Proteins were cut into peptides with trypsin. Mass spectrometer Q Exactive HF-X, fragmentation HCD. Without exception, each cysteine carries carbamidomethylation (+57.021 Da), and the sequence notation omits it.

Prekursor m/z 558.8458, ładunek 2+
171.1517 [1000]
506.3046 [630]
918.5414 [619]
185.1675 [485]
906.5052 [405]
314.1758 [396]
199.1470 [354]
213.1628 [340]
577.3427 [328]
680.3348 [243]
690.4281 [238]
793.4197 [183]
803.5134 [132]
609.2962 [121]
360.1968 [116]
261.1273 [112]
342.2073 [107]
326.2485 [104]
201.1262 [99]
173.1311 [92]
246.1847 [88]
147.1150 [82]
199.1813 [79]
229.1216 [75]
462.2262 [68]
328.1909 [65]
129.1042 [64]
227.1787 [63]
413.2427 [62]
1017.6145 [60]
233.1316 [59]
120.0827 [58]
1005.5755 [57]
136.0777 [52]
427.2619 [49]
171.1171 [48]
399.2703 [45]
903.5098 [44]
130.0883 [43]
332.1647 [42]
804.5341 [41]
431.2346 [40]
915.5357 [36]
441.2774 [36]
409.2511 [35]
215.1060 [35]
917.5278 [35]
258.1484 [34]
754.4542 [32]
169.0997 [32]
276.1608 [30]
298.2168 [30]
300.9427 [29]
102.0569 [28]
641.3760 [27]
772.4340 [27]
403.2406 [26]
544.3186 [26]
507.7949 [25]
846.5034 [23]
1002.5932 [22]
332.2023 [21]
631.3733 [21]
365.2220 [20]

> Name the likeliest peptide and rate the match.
{"VVDLLAPYVK": 0.99}

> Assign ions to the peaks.
129.1042 [y1-18] | 130.0883 [y1-17] | 136.0777 [Imm-Y] | 147.1150 [y1] | 169.0997 [internal-AP] | 171.1517 [a2] | 199.1470 [b2] | 199.1813 [internal-LL-28] | 201.1262 [internal-DL-28] | 215.1060 [internal-VD] | 227.1787 [internal-LL] | 229.1216 [internal-DL] | 233.1316 [internal-PY-28] | 246.1847 [y2] | 261.1273 [internal-PY] | 298.2168 [internal-LLA] | 314.1758 [b3] | 328.1909 [internal-VDL] | 332.1647 [internal-APY] | 342.2073 [internal-DLL] | 360.1968 [internal-PYV] | 409.2511 [y3] | 413.2427 [internal-DLLA] | 427.2619 [b4] | 431.2346 [internal-APYV] | 441.2774 [internal-VDLL] | 506.3046 [y4] | 577.3427 [y5] | 690.4281 [y6] | 803.5134 [y7] | 918.5414 [y8] | 1017.6145 [y9]
Probable second peptide in the scan: IVLLAFGEEK/2 at m/z 559.83, with 213.1628 [b2] | 276.1608 [y2] | 326.2485 [b3] | 462.2262 [y4] | 609.2962 [y5] | 680.3348 [y6] | 793.4197 [y7] | 906.5052 [y8] | 1005.5755 [y9]